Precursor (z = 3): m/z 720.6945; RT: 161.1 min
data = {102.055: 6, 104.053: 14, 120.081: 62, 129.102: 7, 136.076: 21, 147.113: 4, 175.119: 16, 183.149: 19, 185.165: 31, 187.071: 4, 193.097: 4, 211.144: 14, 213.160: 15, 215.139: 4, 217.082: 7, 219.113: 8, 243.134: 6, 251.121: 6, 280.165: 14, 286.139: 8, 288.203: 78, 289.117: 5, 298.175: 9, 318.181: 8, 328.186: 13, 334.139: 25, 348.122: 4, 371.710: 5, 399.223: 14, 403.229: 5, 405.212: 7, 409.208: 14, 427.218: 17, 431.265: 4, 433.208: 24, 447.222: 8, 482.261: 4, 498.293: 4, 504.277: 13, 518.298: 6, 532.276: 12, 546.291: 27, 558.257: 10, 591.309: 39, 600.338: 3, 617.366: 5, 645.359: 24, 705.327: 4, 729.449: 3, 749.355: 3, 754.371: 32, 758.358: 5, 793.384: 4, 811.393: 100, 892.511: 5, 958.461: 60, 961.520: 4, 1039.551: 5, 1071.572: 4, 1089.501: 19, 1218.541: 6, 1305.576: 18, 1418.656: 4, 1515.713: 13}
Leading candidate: IVDAFVPLSEMFGYSTDLR [0.85]; none of these [0.15]
Molecular formula: C99H150N22O30S; Backbone bonds with an ion: 17 of 18; Observed mass: 2159.062 Da; Stretches of unproven order: I1-V2
Ion assignments: 811.393 y7; 288.203 y2; 120.081 imm F; 958.461 y8; 591.309 y5; 754.371 y6; 185.165 a2; 546.291 b5; 334.139 int. DAF; 433.208 int. VDAF; 645.359 b6; 136.076 imm Y; 1089.501 y9; 183.149 int. PL-CO; 1305.576 y11; 427.218 int. PLSE; 175.119 y1; 213.160 b2; 280.165 int. PLS-H2O; 104.053 imm M; 399.223 b4; 211.144 int. PL; 504.277 y4; 1515.713 y13; 328.186 b3; 558.257 int. PLSEM; 298.175 int. PLS; 286.139 int. VDA; 318.181 int. AFV; 219.113 int. AF; 217.082 int. SE; 1218.541 y10; 518.298 a5; 102.055 imm E; 758.358 y13 2+; 403.229 y3; 617.366 a6; 1418.656 y12; 348.122 int. SEM; 187.071 int. DA; 705.327 int. PLSEMF; 793.384 y7-H2O; 1071.572 b10; 749.355 y13-H2O 2+

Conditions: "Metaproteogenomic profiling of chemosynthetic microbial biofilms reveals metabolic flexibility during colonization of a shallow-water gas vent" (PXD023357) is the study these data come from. Protein digestion was performed with trypsin.